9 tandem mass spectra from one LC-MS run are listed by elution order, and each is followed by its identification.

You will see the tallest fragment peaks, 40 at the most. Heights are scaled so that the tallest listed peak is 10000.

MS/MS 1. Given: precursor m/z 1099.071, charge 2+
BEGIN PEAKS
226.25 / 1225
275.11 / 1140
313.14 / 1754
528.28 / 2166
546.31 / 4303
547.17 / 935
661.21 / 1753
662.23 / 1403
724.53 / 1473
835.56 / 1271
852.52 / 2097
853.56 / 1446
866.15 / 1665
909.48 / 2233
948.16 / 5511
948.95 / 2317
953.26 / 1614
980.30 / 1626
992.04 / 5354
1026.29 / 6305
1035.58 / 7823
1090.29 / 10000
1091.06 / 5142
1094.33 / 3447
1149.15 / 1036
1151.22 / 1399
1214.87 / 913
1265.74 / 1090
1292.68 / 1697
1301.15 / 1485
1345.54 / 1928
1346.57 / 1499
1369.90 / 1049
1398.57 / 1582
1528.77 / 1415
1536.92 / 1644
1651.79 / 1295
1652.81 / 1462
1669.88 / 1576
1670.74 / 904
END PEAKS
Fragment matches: 275.11 y2 or a3 | 528.28 b5 | 546.31 y5 | 547.17 y5 M+1 | 661.21 y6 | 724.53 b7 | 835.56 b8-NH3 or y15++ | 852.52 b8 | 853.56 b8 M+1 | 948.16 y17++ | 1026.29 b19++ | 1090.29 p-H2O++ | 1292.68 b12 | 1345.54 y12 | 1346.57 y12 M+1 | 1536.92 b14 | 1651.79 b15 | 1652.81 y15-NH3 | 1669.88 y15 | 1670.74 y15 M+1
Best candidate: SKSPKPVKPVEDEDDTGLQK 0.99
Modifications: none
Molecular formula: C94H157N25O35
Bond coverage: 8 of 19
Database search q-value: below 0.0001
Source protein: Protocadherin 1 (Pcdh1, F7BJK1)
Protein positions: 755-774
Species: Mus musculus

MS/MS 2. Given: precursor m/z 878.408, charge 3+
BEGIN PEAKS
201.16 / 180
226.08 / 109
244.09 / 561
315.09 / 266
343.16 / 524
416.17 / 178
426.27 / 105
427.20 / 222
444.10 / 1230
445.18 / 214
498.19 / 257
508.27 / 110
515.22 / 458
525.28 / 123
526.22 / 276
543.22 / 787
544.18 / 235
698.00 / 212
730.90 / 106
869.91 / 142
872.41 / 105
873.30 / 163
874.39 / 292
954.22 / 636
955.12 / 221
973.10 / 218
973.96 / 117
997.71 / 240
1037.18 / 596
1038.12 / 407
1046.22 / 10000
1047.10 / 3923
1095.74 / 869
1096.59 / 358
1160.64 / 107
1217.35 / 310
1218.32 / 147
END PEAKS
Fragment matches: 315.09 b3 | 427.20 b4-NH3 | 444.10 b4 | 445.18 b4 M+1 | 515.22 a5 | 526.22 b5-NH3 | 543.22 b5 | 544.18 b5 M+1 | 874.39 y8 | 954.22 y18++ | 997.71 y19++ | 1037.18 y20-H2O++ | 1046.22 y20++ | 1095.74 y21++ | 1217.35 y23++
Best candidate: AENEVPSPASSHHSSNQPASLTEEK 0.90
Modifications: none
Molecular formula: C108H169N33O44
Bond coverage: 7 of 24
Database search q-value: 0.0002
Source protein: Membrane-associated guanylate kinase, WW and PDZ domain-containing protein 1 (Magi1, Q6RHR9)
Protein positions: 924-948
Species: Mus musculus

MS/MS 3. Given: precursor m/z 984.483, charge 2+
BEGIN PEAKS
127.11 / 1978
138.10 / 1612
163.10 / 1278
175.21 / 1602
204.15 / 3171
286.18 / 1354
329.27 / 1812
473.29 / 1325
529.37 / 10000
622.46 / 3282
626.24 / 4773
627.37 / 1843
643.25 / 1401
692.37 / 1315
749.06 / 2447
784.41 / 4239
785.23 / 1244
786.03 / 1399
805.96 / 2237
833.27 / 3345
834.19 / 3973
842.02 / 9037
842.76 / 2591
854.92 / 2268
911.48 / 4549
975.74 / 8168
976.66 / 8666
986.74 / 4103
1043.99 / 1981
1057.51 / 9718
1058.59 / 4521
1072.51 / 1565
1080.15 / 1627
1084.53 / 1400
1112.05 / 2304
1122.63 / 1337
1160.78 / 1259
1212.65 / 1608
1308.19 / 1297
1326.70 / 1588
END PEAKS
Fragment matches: 175.21 y1 | 286.18 b2 | 329.27 y3 | 529.37 y10++ | 622.46 y12++ | 784.41 y7 | 785.23 y7 M+1 | 842.02 y16++ | 911.48 b8 | 975.74 p-H2O++ | 1057.51 y10 | 1058.59 y10 M+1
Best candidate: VWPNVEADGSEPTRTPGR 0.90
Modifications: none
Molecular formula: C84H130N26O29
Bond coverage: 6 of 17
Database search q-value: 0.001
Source protein: Phosphatidylinositol 3-kinase catalytic subunit type 3 (Pik3c3, Q6PF93)
Protein positions: 145-162
Species: Mus musculus

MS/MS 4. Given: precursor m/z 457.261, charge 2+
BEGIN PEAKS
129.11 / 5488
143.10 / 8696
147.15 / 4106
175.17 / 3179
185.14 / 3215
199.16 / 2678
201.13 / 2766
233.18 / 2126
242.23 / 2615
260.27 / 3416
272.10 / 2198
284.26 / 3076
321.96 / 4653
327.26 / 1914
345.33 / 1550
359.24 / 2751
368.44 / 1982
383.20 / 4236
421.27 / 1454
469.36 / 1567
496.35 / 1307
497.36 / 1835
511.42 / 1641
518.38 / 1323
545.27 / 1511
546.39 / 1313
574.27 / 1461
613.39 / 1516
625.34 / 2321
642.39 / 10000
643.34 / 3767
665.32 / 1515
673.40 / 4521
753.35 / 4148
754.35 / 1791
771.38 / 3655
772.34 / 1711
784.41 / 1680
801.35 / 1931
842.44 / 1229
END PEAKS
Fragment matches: 129.11 y1-H2O | 143.10 b2 | 147.15 y1 | 242.23 y2-H2O | 260.27 y2 | 272.10 b3 | 321.96 y5++ | 359.24 y3 | 545.27 y4 | 625.34 y5-NH3 | 642.39 y5 | 643.34 y5 M+1 | 771.38 y6 | 772.34 y6 M+1 | 842.44 y7
Best candidate: AAEPWVLK 0.99
Modifications: none
Molecular formula: C44H68N10O11
Bond coverage: 7 of 7
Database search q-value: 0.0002
Source protein: Microtubule cross-linking factor 2 (Mtcl2, E1U8D0)
Protein positions: 1113-1120
Species: Mus musculus

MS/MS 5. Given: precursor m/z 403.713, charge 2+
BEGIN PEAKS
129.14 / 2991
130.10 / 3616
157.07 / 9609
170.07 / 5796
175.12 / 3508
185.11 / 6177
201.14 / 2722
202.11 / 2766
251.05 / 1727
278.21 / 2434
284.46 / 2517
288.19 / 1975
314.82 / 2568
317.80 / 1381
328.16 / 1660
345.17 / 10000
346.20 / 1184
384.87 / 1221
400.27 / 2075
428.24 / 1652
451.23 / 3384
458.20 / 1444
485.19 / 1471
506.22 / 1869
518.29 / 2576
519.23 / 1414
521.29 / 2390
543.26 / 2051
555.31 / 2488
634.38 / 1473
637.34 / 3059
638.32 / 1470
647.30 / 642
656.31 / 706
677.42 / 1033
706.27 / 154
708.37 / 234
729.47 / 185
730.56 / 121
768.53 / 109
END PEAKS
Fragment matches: 157.07 y1-H2O | 175.12 y1 | 288.19 y2 or b3 | 677.42 y6
Best candidate: ESAKCIR 0.90
Modifications: none
Molecular formula: C32H59N11O11S
Bond coverage: 2 of 6
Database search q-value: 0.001
Source protein: Kinesin-like protein KIF21A (Kif21a, Q9QXL2)
Protein positions: 1415-1421
Species: Mus musculus

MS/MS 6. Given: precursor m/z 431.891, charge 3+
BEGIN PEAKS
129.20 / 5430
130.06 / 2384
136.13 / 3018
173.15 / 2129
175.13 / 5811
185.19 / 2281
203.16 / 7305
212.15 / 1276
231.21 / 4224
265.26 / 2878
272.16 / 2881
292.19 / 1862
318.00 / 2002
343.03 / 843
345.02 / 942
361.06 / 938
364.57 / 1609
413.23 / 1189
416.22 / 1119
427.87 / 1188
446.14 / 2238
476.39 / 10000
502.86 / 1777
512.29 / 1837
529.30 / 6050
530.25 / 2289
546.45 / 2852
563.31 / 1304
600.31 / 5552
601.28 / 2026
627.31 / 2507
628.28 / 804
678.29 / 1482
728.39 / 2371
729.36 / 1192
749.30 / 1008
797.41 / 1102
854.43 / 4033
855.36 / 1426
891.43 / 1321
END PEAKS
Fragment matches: 136.13 Y immonium | 175.13 y1 | 203.16 b2 | 265.26 y4++ | 272.16 b3-H2O | 364.57 y9+++ or y6++ | 446.14 y7++ | 502.86 y8++ | 512.29 y4-NH3 | 529.30 y4 | 530.25 y4 M+1 | 546.45 y9++ | 600.31 y5 | 601.28 y5 M+1 | 728.39 y6 | 729.36 y6 M+1 | 891.43 y7
Best candidate: DSSLYKAPWAR 0.99
Modifications: none
Molecular formula: C59H88N16O17
Bond coverage: 7 of 10
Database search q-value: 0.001
Source protein: HECT domain E3 ubiquitin protein ligase 4 (Hectd4, E9Q2E4)
Protein positions: 3030-3040
Species: Mus musculus

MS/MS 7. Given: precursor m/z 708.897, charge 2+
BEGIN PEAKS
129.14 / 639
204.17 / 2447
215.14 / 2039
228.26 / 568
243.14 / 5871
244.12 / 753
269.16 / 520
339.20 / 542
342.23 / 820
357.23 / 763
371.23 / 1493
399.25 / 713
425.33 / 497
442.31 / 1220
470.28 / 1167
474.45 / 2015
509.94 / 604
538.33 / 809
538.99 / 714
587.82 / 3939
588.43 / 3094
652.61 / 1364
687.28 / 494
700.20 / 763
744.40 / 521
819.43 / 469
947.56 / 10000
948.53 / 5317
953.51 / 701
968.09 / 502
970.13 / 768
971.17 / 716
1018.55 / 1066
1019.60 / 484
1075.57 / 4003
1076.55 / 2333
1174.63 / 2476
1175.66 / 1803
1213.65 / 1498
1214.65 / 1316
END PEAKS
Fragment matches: 129.14 y1-H2O | 204.17 y2 | 215.14 a2 | 243.14 b2 | 342.23 b3 | 371.23 a4 | 399.25 b4 | 442.31 a5 | 470.28 b5 | 474.45 y8++ | 509.94 y9++ | 538.33 y10++ | 587.82 y11++ | 652.61 y12++ | 687.28 y6 | 947.56 y8 | 948.53 y8 M+1 | 1018.55 y9 | 1019.60 y9 M+1 | 1075.57 y10 | 1076.55 y10 M+1 | 1174.63 y11 | 1175.66 y11 M+1 | 1213.65 b11 | 1214.65 b11 M+1
Best candidate: LEVGAPYLRVDGK 0.99
Modifications: none
Molecular formula: C64H105N17O19
Bond coverage: 7 of 12
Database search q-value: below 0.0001
Source protein: Protocadherin 1 (Pcdh1, Q8CFX3)
Protein positions: 70-82
Species: Mus musculus

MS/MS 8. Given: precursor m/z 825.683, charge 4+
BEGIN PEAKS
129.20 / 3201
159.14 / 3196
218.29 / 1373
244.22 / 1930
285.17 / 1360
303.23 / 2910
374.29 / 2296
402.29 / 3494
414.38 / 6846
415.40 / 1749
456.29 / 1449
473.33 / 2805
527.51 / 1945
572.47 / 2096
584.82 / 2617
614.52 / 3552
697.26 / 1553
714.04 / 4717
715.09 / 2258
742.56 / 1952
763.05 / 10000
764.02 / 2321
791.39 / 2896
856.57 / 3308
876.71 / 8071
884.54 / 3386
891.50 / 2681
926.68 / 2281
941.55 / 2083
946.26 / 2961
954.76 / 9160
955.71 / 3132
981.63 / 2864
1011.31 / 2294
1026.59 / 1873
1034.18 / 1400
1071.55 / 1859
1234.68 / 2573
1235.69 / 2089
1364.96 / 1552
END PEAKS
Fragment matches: 129.20 y1-H2O | 159.14 y3++ | 218.29 y2 | 285.17 b3-H2O | 303.23 b3 | 374.29 a4 | 402.29 b4 | 414.38 y4 | 415.40 y4 M+1 | 456.29 b5-NH3 | 473.33 b5 | 527.51 y5 | 572.47 b6 | 614.52 y6 | 742.56 y7 | 856.57 y8 | 954.76 y19++ | 1011.31 y20++ | 1071.55 y10 | 1364.96 y27++
Best candidate: STNVAVDSGGFDELGGLLKPTVASQNQSLPVAK 0.90
Modifications: none
Molecular formula: C143H235N39O50
Bond coverage: 14 of 32
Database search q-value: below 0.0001
Source protein: Phosphatidylinositol-binding clathrin assembly protein (Picalm, Q7M6Y3)
Protein positions: 497-529
Species: Mus musculus

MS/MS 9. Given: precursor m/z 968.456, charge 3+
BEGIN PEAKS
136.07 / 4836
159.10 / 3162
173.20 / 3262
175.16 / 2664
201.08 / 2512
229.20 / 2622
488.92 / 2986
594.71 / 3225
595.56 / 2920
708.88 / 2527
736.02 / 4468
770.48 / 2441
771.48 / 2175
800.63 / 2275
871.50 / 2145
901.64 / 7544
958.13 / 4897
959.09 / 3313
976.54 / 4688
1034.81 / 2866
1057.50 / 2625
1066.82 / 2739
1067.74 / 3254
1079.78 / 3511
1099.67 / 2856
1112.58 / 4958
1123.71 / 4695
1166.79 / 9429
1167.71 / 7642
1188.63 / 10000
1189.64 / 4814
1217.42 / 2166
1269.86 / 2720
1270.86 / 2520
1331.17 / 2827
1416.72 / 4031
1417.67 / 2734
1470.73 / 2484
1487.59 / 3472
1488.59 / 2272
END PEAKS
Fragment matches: 136.07 Y immonium | 159.10 W immonium | 175.16 y1 | 488.92 y8++ | 594.71 y10++ | 708.88 y12++ | 770.48 b7 | 871.50 b8 | 976.54 y8 | 1057.50 b9 | 1067.74 y18++ | 1188.63 y10 | 1189.64 y10 M+1 | 1416.72 y12 | 1417.67 y12 M+1 | 1487.59 b13 | 1488.59 b13 M+1
Best candidate: GPSRDWATWEDADPMPDPALFLYPR 0.90
Modifications: none
Molecular formula: C133H187N33O39S
Bond coverage: 7 of 24
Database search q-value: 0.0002
Source protein: Coiled-coil domain containing 92B (Ccdc92b, Q5SUE3)
Protein positions: 218-242
Species: Mus musculus

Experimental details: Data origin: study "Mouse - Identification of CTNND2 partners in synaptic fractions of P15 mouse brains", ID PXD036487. Organism of origin: Mus musculus. The study seeks binding partners of the synaptic protein CTNND2 (delta-catenin) in developing synapses. Synaptic membrane fractions from postnatal day 15 mouse brains were immunoprecipitated with an anti-CTNND2 antibody or control rabbit IgG, and the bound proteins were identified by LC-MS/MS. Conditions of this sample: strain: Swiss; material: brain synaptic membrane fraction; time: postnatal day 15. Peptides were generated by digestion with trypsin. The measurements used Orbitrap Fusion as the mass spectrometer and HCD for fragmentation. The fragment scans are low resolution (about ±0.5 m/z).